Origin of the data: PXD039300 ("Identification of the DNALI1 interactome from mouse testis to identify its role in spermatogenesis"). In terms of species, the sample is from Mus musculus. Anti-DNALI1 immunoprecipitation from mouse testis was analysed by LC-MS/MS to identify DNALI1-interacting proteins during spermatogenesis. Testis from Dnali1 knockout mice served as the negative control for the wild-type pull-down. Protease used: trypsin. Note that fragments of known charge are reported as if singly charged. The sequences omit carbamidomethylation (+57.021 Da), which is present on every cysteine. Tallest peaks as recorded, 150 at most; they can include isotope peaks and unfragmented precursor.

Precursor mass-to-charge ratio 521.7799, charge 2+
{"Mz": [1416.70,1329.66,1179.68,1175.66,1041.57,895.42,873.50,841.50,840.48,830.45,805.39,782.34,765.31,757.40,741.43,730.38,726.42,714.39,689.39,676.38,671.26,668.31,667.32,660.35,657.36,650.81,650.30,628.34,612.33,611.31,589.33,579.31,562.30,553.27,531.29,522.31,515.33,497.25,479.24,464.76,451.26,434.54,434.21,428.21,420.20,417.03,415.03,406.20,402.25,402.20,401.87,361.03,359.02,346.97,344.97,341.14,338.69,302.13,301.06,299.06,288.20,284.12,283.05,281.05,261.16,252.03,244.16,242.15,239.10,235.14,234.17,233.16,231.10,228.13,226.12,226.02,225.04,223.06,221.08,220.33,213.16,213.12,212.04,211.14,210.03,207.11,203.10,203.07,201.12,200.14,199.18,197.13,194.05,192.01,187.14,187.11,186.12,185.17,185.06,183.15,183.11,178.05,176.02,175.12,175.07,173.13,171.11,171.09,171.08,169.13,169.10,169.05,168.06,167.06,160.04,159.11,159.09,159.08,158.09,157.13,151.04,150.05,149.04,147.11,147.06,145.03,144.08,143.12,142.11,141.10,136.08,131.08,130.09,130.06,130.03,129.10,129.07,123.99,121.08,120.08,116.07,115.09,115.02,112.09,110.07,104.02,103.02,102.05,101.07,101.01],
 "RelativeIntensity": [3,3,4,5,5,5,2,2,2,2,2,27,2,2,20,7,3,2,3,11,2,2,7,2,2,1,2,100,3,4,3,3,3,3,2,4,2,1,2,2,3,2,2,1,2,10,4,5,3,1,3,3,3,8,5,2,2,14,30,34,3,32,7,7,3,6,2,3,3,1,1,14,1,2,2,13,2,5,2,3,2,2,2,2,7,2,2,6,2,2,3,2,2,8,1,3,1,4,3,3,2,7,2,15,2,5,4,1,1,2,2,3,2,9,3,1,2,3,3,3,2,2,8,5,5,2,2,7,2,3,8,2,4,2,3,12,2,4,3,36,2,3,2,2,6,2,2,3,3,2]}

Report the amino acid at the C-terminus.
It is arginine (R).

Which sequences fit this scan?
DSVIPENIR [confident]

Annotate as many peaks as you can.
102.05 imm(E)
112.09 imm(R-NH3)
158.09 y1-NH3
175.07 a2
175.12 y1
185.06 b2-H2O
203.07 b2
284.12 b3-H2O
288.20 y2
302.13 b3
341.14 int. PEN
402.25 y3
531.29 y4
611.31 y5-NH3
628.34 y5
741.43 y6